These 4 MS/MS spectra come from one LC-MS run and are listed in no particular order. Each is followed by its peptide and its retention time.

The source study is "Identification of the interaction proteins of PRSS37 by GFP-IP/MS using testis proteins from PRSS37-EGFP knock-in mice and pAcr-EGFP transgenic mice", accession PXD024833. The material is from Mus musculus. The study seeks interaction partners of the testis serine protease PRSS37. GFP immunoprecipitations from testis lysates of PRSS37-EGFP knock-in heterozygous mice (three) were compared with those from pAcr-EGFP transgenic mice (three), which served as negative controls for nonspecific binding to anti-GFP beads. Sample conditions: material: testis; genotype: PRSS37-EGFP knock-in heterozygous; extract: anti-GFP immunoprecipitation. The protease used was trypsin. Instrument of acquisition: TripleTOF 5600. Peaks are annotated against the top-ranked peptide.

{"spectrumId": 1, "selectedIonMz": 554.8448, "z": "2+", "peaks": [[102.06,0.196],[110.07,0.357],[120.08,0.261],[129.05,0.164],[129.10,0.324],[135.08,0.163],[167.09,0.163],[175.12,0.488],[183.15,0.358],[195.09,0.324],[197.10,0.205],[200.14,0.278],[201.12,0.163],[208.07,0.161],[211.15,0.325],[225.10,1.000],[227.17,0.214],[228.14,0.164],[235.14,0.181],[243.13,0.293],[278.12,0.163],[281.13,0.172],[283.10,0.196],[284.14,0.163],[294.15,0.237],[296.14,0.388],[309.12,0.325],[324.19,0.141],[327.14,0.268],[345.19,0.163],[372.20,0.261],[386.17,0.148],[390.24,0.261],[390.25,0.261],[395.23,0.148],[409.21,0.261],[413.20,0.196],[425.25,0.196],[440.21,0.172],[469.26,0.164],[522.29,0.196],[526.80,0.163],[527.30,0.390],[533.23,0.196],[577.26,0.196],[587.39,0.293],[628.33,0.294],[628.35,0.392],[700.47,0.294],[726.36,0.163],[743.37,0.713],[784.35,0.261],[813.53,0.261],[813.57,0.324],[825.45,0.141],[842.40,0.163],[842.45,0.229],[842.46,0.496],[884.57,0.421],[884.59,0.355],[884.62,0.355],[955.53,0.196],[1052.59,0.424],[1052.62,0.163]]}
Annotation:
mz,ion
175.12,y1
587.39,y5
700.47,y6
813.57,y7
884.59,y8
225.10,b2
296.14,b3
278.12,b3-H2O
197.10,a2
110.07,H immonium
Candidate sequences:
- SHALLIVTVR - very high
Retention time: 39.9 min

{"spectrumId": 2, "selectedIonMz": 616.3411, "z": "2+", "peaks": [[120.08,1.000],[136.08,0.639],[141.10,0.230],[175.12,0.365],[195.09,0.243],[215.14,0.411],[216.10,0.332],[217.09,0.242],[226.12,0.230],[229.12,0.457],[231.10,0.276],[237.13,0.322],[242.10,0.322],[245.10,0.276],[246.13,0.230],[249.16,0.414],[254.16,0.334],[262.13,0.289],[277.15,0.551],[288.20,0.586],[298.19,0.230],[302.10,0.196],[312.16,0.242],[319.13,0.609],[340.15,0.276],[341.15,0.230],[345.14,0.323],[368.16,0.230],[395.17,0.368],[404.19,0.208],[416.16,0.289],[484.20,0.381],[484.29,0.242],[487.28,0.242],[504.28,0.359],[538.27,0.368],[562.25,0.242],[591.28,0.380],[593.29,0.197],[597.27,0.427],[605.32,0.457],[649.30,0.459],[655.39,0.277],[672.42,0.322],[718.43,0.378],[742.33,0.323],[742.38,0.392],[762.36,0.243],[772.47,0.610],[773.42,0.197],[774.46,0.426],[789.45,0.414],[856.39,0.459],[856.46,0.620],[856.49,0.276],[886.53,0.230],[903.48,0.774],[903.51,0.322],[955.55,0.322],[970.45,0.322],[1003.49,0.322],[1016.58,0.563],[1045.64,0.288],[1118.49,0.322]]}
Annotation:
mz,ion
175.12,y1
288.20,y2
504.28,y4
605.32,y5
789.45,y7
903.48,y8
1016.58,y9
216.10,b2
312.16,b3-NH3
Candidate sequences:
- NTLNALTSELR - very high
Retention time: 50.7 min

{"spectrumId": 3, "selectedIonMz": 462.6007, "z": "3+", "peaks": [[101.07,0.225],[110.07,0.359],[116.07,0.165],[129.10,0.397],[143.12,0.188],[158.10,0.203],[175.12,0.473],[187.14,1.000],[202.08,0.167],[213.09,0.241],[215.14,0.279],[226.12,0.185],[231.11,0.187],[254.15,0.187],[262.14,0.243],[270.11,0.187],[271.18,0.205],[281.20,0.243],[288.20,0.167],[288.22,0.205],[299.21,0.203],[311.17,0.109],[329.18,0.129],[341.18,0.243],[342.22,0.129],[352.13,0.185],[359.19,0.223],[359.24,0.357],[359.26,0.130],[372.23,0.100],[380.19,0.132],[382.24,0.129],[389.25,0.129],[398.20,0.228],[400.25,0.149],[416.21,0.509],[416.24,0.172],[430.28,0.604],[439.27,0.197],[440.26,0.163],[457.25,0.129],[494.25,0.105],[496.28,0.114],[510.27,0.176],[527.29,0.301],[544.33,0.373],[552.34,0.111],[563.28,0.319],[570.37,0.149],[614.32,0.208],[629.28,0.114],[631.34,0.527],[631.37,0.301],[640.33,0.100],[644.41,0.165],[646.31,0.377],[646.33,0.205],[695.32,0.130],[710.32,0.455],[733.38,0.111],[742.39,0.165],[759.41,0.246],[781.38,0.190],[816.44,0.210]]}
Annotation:
mz,ion
175.12,y1
288.20,y2
359.24,y3
430.28,y4
544.33,y5
631.34,y6
759.41,y7
816.44,y8
299.21,b3
400.25,b4
570.37,b6
158.10,y1-NH3
271.18,y2-NH3
342.22,y3-NH3
527.29,y5-NH3
614.32,y6-NH3
742.39,y7-NH3
281.20,b3-H2O
439.27,b5-H2O
329.18,TGLG internal
101.07,Q immonium
Candidate sequences:
- GKLTGLGQSNAALR - very high
Retention time: 26.6 min

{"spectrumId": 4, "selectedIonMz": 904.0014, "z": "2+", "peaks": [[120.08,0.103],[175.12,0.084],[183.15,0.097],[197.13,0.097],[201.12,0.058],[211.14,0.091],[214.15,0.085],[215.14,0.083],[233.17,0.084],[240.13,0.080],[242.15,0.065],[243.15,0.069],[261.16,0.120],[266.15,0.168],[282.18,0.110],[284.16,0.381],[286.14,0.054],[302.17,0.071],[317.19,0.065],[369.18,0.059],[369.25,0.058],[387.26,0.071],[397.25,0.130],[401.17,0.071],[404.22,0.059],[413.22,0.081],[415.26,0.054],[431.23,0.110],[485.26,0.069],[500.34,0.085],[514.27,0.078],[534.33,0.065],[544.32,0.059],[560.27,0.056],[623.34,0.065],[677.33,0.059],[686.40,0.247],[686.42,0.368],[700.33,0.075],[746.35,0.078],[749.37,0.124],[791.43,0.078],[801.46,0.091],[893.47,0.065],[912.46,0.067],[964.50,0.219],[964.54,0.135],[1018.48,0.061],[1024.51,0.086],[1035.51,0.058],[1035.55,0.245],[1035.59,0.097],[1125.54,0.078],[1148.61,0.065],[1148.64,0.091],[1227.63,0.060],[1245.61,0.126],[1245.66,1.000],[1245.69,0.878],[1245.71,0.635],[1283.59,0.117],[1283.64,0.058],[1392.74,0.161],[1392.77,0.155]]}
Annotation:
mz,ion
175.12,y1
686.42,y6
801.46,y7
964.50,y8
1035.55,y9
1148.64,y10
1245.69,y11
623.34,y11++
1392.77,y12
302.17,b3
415.26,b4
197.13,b2-H2O
284.16,b3-H2O
397.25,b4-H2O
544.32,b5-H2O
387.26,a4
282.18,PIA internal
401.17,DGEV internal
560.27,PIAYD internal
120.08,F immonium
Candidate sequences:
- LTSLFPIAYDGEVLLR - very high
Retention time: 68.3 min